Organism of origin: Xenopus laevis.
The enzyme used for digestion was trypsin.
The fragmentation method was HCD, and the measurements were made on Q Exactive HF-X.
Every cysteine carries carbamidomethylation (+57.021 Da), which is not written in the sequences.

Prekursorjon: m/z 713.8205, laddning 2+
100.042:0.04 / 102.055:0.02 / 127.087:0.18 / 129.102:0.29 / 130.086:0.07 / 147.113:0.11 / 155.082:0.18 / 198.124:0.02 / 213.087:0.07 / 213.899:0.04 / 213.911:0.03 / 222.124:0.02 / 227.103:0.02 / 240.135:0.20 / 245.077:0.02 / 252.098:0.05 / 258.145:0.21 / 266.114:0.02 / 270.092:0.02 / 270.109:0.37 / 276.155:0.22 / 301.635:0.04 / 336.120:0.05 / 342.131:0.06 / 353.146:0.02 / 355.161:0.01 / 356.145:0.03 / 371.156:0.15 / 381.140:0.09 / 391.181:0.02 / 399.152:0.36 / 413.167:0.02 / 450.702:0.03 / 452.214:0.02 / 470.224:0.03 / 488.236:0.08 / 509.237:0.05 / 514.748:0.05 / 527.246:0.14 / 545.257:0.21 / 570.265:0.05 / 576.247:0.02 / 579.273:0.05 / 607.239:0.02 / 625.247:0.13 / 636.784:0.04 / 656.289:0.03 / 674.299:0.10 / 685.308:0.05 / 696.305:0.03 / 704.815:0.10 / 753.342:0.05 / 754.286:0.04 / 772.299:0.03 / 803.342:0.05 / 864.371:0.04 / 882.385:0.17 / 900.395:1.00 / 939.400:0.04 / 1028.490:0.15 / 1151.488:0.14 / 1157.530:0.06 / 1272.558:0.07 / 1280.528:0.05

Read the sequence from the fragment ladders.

The precursor's neutral mass is 1425.626 Da, given m/z 713.8205 and charge 2+.

Stepping through the y ions from the C-terminus, beginning from water plus a proton (19.018):
y1 147.113: +128.095 = K
y2 276.155: +129.042 = E
y3 391.181: +115.026 = D
y4 488.236: +97.055 = P
y5 545.257: +57.021 = G
y6 674.299: +129.042 = E
y7 803.342: +129.043 = E
y8 900.395: +97.053 = P
y9 1028.490: +128.095 = K
y10 1157.530: +129.040 = E
y11 1272.558: +115.028 = D
Gap from the last y ion to MH+: 154.08 = a gap that may be G + P (this step gives no order)

b-ion ladder, read starting at the N-terminus, from a single proton (1.007):
b2 155.082: +154.075 = a gap that may be G + P (this step gives no order)
b3 270.109: +115.027 = D
b4 399.152: +129.043 = E
b5 527.246: +128.094 = K
b7 753.342: +226.096 = a gap that may be E + P (this step gives no order)
b8 882.385: +129.043 = E
b9 939.400: +57.015 = G
b11 1151.488: +212.088 = a gap that may be D + P (this step gives no order)
b12 1280.528: +129.040 = E
Going from the last b ion to the whole peptide (MH+ minus water): 128.10 = K

Sequence with mass gaps: (154.075 Da)DEKPEEGPDEK.

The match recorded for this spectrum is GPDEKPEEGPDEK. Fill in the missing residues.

154.075 Da is GP, whose residues add up to 154.074.
Total: 1425.626 Da calculated, 1425.626 Da from the precursor.

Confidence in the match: 0.99
Peak labels: 102.055 is immonium E | 127.087 is a2+ | 129.102 is y1-H2O+ | 130.086 is y1-NH3+ | 147.113 is y1+ | 155.082 is b2+ | 213.087 is PD internal | 227.103 is PE internal | 245.077 is DE internal | 252.098 is b3-H2O+ | 258.145 is y2-H2O+ | 270.109 is b3+ | 276.155 is y2+ | 342.131 is PDE internal | 356.145 is PEE internal | 371.156 is a4+ | 381.140 is b4-H2O+ | 391.181 is y3+ | 399.152 is b4+ | 413.167 is PEEG internal | 450.702 is y8++ | 470.224 is y4-H2O+ | 488.236 is y4+ | 509.237 is b5-H2O+ | 514.748 is y9++ | 527.246 is b5+ | 545.257 is y5+ | 570.265 is y10-H2O++ | 576.247 is b11++ | 579.273 is y10++ | 625.247 is PEEGPD internal | 636.784 is y11++ | 656.289 is y6-H2O+ | 674.299 is y6+ | 685.308 is y12++ | 704.815 is precursor-H2O++ | 753.342 is b7+ | 803.342 is y7+ | 864.371 is b8-H2O+ | 882.385 is b8+ | 900.395 is y8+ | 939.400 is b9+ | 1028.490 is y9+ | 1151.488 is b11+ | 1157.530 is y10+ | 1272.558 is y11+ | 1280.528 is b12+